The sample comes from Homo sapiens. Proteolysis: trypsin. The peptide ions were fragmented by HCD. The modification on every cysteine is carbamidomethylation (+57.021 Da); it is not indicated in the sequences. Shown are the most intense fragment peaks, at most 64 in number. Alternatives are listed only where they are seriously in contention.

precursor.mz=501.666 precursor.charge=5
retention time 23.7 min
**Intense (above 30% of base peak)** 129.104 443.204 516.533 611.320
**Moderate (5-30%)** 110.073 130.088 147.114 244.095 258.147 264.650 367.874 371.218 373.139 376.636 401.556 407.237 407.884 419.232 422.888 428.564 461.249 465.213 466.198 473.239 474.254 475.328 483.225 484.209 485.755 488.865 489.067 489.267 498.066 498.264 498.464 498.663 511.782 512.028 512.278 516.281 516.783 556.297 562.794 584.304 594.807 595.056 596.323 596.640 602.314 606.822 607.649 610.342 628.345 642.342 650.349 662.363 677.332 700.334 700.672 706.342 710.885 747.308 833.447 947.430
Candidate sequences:
#1 GRNDLKRPM(ox)QAPPGHDQDSLKK (prob. 99%)
Modifications: oxidation on M9
Molecular formula: C104H174N36O34S
Calculated mass: 2503.2714 Da
Explained intensity: 56%
Bonds covered: 12 of 21
Protein: Golgi-associated PDZ and coiled-coil motif-containing protein (GOPC, Q9HD26)
Neutral mass: 2503.294 Da
Order not fixed by the main ion series: G1-D4, R7-M9, P13-G14, D16-D18, L20-K21
Fragment matches: y1 +K at 147.114, y4 +SLK at 475.328, y7 +DQD at 833.447, y8++ +H at 485.755, y10++ +PG at 562.794, y11++ +P at 611.320, y11+++ at 407.884, y13+++ +QA at 474.254, y16+++ +RPM(ox) at 607.649, y17+++ +K at 650.349, b4 at 443.204, b10++ at 606.822, b11++ +A at 642.342, b11+++ at 428.564, b14+++ +PPG at 512.278, b18+++ at 677.332, b19+++ +S at 706.342, y1-H2O at 129.104, y1-NH3 at 130.088, y11-H2O++ at 602.314, precursor-CH4SO^5 at 488.865, precursor-H2O^5 at 498.066, precursor-NH3^5 at 498.264, int DQ at 244.095, imm H at 110.073, precursor-CH4SO^5 isotope at 489.067, precursor-CH4SO^5 2nd isotope at 489.267, precursor-NH3^5 isotope at 498.464, precursor-NH3^5 2nd isotope at 498.663